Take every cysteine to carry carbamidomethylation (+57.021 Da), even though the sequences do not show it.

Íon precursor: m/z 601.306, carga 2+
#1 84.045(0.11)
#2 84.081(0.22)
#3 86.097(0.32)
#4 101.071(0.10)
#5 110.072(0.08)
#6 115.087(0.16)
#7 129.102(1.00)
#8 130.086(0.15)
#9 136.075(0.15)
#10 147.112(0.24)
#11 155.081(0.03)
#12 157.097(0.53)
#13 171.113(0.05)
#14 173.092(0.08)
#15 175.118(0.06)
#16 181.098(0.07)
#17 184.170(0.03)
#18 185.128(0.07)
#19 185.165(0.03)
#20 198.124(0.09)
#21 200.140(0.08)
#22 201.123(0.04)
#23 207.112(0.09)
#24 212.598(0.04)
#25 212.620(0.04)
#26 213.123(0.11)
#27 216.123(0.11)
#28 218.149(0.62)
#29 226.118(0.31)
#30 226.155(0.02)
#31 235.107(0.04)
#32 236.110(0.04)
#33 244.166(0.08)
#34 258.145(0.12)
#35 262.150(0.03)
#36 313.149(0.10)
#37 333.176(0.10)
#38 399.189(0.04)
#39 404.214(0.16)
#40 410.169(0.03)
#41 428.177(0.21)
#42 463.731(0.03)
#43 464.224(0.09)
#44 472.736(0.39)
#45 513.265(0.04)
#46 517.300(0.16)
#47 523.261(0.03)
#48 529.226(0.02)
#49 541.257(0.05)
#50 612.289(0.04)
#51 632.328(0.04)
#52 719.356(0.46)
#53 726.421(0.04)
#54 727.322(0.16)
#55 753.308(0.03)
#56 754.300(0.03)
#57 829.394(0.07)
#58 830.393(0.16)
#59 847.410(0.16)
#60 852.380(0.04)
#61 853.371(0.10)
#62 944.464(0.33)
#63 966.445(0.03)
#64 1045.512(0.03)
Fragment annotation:
- 147.112: y_1 +K
- 218.149: y_2 +A
- 333.176: y_3 +D
- 404.214: y_4 +A
- 517.300: y_5 +I
- 632.328: y_6 +D
- 719.356: y_7 +S
- 847.410: y_8 +Q
- 944.464: y_9 +P
- 472.736: y_9++
- 1045.512: y_10 +T
- 523.261: y_10++
- 157.097: b_2 +GV
- 258.145: b_3 +T
- 130.086: y_1-NH3
- 200.140: y_2-H2O
- 201.123: y_2-NH3
- 830.393: y_8-NH3
- 463.731: y_9-H2O++
- 464.224: y_9-NH3++
- 966.445: b_10-H2O
- 129.102: a_2
- 185.128: int IA
- 198.124: int PQ-CO
- 226.118: int PQ
- 313.149: int PQS
- 428.177: int PQSD
- 541.257: int PQSDI
- 84.045: immonium Q-NH3
- 84.081: immonium K-NH3
- 86.097: immonium L/I
- 101.071: immonium Q
Matches: {"GVTPQSDIADAK": 0.99}
Matched intensity: 77%
Bond coverage: 10 of 11

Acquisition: Sample origin: Hyphomicrobium sp. MC8b. Conditions of this sample: strain: MC8b; material: cells; medium: mineral minimal medium; time: exponential phase; genome: PRJEB40967. The digest was prepared with trypsin. Instrument | Q Exactive HF.